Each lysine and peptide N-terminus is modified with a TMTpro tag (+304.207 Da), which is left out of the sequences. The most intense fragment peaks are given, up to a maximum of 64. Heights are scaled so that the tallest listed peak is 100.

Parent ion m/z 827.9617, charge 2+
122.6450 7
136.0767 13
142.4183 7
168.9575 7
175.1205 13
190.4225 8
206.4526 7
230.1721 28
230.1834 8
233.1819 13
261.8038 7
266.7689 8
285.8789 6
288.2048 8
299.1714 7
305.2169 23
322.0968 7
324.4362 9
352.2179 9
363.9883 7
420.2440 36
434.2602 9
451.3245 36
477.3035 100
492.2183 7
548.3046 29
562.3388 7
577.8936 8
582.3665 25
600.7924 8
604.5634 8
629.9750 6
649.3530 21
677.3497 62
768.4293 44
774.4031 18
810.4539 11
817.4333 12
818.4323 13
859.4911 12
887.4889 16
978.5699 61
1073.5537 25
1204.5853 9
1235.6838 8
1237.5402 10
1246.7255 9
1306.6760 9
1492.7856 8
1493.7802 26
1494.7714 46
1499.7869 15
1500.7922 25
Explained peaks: {"451.3245": "y1", "582.3665": "y2", "768.4293": "y4", "978.5699": "y6", "1235.6838": "y8", "420.2440": "b1", "548.3046": "b2", "677.3497": "b3", "774.4031": "b4", "887.4889": "b5", "1073.5537": "b7", "1204.5853": "b8", "649.3530": "a3", "859.4911": "a5", "305.2169": "tag ion"}
ID: DQEPIGEMK
Posterior probability: 0.99
PTMs: only the fixed ones
Precursor error: +11.8 ppm
Backbone bonds with an ion: 7 of 8
Source protein: Ribosome quality control complex subunit NEMF (Nemf, Q8CCP0)
Residues: 749-757
Species: Mus musculus

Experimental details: The sample originates from Mus musculus. Tissue fractions separated on short gels, in-gel trypsin digestion, TMT 18-plex labelling, pooling, basic pH RP offline fractionation, then nano C18 RP LC-MS/MS (90 min) on Orbitrap Exploris 480 in data-dependent HCD mode. Experimental condition: run type: fraction series; material: cerebellum; fraction: 42. Proteins were digested with trypsin. Recorded with HCD fragmentation (instrument: Orbitrap Exploris 480).